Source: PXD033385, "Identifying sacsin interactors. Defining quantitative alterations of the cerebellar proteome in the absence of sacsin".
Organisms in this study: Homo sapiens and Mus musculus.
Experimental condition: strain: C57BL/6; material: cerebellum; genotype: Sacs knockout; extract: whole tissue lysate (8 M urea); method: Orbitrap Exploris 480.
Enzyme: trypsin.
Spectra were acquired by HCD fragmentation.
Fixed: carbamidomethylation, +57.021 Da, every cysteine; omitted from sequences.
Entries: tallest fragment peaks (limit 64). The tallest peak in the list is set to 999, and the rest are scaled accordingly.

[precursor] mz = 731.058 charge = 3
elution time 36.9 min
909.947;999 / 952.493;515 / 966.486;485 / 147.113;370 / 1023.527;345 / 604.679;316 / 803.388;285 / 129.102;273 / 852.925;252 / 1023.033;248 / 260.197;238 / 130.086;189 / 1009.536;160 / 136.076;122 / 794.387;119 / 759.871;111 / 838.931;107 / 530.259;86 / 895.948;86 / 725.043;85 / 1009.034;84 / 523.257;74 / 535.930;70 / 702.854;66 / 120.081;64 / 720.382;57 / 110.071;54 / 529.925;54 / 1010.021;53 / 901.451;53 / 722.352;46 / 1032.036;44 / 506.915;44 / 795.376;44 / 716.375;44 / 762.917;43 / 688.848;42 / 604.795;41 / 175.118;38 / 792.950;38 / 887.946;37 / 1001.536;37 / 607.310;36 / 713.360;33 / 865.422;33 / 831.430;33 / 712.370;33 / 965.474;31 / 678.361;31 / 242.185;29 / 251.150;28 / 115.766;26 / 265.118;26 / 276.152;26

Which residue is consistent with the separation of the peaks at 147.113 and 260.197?
That is a gap of 113.084, so it matches leucine or isoleucine (L/I) (residue mass 113.084).

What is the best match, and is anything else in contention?
  YTDARGQPRYPVNSVNILK [99%]

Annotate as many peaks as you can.
909.947 → b16++
966.486 → b17++
147.113 → y1+
1023.527 → b18++ isotope
604.679 → y16+++
803.388 → b14++
129.102 → y1-H2O+
852.925 → b15++
1023.033 → b18++
260.197 → y2+
130.086 → y1-NH3+
136.076 → immonium Y
794.387 → b14-H2O++
759.871 → b13++
523.257 → b9++
702.854 → b12++
604.795 → b10++
792.950 → y14++
242.185 → y2-H2O+
265.118 → b2+